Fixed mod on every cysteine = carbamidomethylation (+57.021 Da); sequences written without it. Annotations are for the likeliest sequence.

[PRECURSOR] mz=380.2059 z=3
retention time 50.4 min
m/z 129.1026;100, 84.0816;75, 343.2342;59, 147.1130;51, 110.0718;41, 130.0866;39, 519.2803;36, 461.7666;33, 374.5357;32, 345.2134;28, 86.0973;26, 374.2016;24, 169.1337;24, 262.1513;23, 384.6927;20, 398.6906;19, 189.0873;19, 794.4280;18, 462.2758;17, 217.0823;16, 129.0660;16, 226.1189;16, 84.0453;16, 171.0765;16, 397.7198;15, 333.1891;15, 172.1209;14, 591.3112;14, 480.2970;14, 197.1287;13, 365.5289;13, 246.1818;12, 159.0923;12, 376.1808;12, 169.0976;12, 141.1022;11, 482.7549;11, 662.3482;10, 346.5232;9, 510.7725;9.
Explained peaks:
y1 +K	147.11
y2 +V	246.18
y3 +P	343.23
y3²⁺	172.12
y4 +H	480.30
y6 +WQ	794.43
y6²⁺	397.72
y7²⁺ +K	461.77
y8²⁺ +D	519.28
y8³⁺	346.52
b2 +TD	217.08
b6²⁺	398.69
y1-H2O	129.10
y1-NH3	130.09
y8-NH3²⁺	510.77
a2	189.09
p-H2O³⁺	374.20
internal PV-CO	169.13
internal PV	197.13
immonium Q-NH3	84.05
immonium K-NH3	84.08
immonium H	110.07
immonium W	159.09
p-H2O³⁺ M+1	374.54
Potential peptides:
- TDKWQHPVK | firm, 99%
PTMs: none | Mass error: +2.4 ppm | Bonds covered: 7 of 8 | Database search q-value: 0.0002 | Organism: Saccharomyces cerevisiae | Precursor neutral mass: 1137.596 Da

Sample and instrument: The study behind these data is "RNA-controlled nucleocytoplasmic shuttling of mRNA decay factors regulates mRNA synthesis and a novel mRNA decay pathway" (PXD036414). The sample was sourced from Saccharomyces cerevisiae. Conditions of this sample: treatment: anti-FLAG pull-down (bait Xrn1-FLAG); extract: SDS-PAGE in-gel tryptic digest. Protease for the digest: trypsin. Precursors were fragmented using HCD; instrument: Q Exactive.